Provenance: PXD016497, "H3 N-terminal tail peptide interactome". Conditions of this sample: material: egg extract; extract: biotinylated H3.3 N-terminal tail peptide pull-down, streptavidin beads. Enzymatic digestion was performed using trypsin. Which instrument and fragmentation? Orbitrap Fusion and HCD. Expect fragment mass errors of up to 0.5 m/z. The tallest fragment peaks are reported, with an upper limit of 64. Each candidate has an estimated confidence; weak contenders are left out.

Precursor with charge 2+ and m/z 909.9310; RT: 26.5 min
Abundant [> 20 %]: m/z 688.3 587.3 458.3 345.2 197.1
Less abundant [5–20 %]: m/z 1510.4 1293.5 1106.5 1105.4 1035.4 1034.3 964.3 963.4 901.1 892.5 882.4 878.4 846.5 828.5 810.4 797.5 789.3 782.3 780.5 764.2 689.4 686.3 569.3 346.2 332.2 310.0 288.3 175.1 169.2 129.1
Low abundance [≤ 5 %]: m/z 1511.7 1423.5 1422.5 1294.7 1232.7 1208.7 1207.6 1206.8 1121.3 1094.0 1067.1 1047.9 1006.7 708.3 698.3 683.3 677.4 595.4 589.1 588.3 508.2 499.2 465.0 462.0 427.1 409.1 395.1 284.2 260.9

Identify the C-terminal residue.
K (lysine).

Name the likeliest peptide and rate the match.
PVISESTAASSCPEQGAGK (prob. 0.99)

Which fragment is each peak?
332.2	y4
686.3	y7
789.3	y8
963.4	y10
1034.3	y11
1293.5	y14
1422.5	y15
197.1	b2
310.0	b3
129.1	y1-H2O
508.2	b5-H2O
169.2	a2
828.5	a9
901.1	prec-H2O(2+)
1035.4	y11+i
1294.7	y14+i

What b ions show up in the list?
b2 and b3.

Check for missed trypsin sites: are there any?
It has none.